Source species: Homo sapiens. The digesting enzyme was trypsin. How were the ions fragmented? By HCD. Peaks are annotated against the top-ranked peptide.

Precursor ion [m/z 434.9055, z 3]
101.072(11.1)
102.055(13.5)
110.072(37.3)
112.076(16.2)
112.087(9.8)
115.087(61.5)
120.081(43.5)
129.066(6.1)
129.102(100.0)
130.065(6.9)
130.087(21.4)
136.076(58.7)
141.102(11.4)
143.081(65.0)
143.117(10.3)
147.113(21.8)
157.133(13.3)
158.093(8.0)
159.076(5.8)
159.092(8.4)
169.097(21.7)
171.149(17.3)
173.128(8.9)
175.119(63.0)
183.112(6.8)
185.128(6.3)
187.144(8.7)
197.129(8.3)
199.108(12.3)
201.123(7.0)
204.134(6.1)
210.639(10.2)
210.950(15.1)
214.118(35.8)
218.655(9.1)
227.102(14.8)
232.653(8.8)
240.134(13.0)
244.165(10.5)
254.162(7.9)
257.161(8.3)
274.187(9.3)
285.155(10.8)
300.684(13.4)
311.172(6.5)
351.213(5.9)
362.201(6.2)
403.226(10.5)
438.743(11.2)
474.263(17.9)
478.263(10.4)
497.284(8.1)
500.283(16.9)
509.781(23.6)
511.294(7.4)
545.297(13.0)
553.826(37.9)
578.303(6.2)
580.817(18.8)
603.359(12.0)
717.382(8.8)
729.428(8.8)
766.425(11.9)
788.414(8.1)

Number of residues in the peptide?
Residue count: 15.

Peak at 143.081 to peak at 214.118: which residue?
Observed difference: 71.037. Matching residue: alanine (A). Residue mass: 71.037.

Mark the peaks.
175.119 (y(1) +R), 403.226 (y(8)^2), 438.743 (y(9)^2 +A), 474.263 (y(10)^2 +A), 509.781 (y(11)^2 +A), 545.297 (y(12)^2 +A), 580.817 (y(13)^2 +A), 143.081 (b(2) +AA), 214.118 (b(3) +A), 285.155 (b(4) +A), 158.093 (y(1)-NH3), 717.382 (y(7)-NH3), 788.414 (y(8)-NH3), 115.087 (a(2)), 257.161 (a(4)), 112.087 (imm(R-NH3)), 120.081 (imm(F))

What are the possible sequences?
AAAAAAAAGAFAGRR
Confidence: 99%

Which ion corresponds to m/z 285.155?
m/z 285.155, ion b(4), the first 4 residues (AAAA), charge 1+.